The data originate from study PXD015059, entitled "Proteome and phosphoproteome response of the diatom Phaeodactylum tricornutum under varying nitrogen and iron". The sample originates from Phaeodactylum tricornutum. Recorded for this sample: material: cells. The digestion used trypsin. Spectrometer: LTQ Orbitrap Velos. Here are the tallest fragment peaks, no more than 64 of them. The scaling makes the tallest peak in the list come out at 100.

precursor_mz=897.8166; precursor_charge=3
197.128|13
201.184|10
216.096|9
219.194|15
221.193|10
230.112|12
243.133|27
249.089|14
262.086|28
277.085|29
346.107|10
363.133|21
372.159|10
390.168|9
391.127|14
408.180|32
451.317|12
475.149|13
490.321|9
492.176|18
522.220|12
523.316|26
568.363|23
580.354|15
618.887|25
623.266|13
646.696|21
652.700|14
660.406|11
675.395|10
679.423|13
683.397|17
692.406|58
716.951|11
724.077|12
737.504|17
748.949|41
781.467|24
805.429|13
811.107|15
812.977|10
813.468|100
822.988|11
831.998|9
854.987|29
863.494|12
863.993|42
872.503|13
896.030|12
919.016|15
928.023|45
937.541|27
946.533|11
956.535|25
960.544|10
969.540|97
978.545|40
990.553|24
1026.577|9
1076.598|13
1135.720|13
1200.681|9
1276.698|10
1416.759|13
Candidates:
1) [+304.2054]-K[+304.2054]IEGVTM[+15.9949]IETQTITNM[+15.9949]EI | confident
Error: -1.9 ppm
Explained intensity: 64%
Bonds covered: 13 of 17
Species: Phaeodactylum tricornutum
Measured neutral mass: 2690.428 Da
Identified fragments:
216.096	internal TN
230.112	internal TQ
243.133	y2-H2O
249.089	internal TM[+15.9949]
262.086	internal NM[+15.9949]
277.085	internal M[+15.9949]E
363.133	internal TNM[+15.9949]
390.168	y3-H2O
391.127	internal NM[+15.9949]E
408.180	y3
490.321	b3++
492.176	internal TNM[+15.9949]E
522.220	y4
568.363	b5++
618.887	b6++
623.266	y5
683.397	b7-H2O++
692.406	b7++
737.504	b1
748.949	b8++
813.468	b9++
854.987	b10-H2O++
863.993	b10++
919.016	b11-H2O++
928.023	b11++
969.540	b12-H2O++
978.545	b12++
1026.577	b13-NH3++
1076.598	b14-H2O++
1135.720	b5